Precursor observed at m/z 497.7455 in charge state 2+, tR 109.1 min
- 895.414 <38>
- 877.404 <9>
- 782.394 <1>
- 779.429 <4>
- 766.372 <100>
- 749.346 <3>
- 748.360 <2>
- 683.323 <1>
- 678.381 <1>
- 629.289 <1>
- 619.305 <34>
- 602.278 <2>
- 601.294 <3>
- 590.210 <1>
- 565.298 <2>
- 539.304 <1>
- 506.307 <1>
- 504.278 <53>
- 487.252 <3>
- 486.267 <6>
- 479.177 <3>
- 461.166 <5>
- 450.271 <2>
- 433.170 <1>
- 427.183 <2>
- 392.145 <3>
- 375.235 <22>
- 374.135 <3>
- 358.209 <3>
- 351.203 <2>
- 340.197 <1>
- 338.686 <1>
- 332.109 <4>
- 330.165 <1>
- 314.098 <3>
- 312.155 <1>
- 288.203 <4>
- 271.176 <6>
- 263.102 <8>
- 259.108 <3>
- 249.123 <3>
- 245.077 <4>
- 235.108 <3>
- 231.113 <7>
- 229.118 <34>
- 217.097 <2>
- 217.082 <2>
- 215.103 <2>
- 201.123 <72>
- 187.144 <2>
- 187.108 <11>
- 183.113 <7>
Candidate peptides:
  VEFDESIR 0.99
Molecular formula: C43H67N11O16; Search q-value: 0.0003; Species: Chlorobaculum tepidum; Precursor neutral mass: 993.476 Da; Residues whose order the peaks leave open: I7-R8
Fragment matches:
a2: 201.123
internal ES: 217.082
b2: 229.118
internal FD-CO: 235.108
internal DE: 245.077
internal FD: 263.102
y2-NH3: 271.176
y2: 288.203
internal ESI-H2O: 312.155
internal DES-H2O: 314.098
internal ESI: 330.165
internal DES: 332.109
y3-NH3: 358.209
internal EFD-H2O: 374.135
y3: 375.235
internal EFD: 392.145
internal FDES: 479.177
y4-H2O: 486.267
y4-NH3: 487.252
y4: 504.278
y5-H2O: 601.294
y5-NH3: 602.278
y5: 619.305
y6-H2O: 748.360
y6-NH3: 749.346
y6: 766.372
y7-H2O: 877.404
y7: 895.414

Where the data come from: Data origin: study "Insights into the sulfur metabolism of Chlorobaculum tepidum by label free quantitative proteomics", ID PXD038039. This one is from Chlorobaculum tepidum TLS. Conditions of this sample: material: whole cell lysate; time: 20 hours post incubation. Cleaved with trypsin. The method of fragmentation was HCD.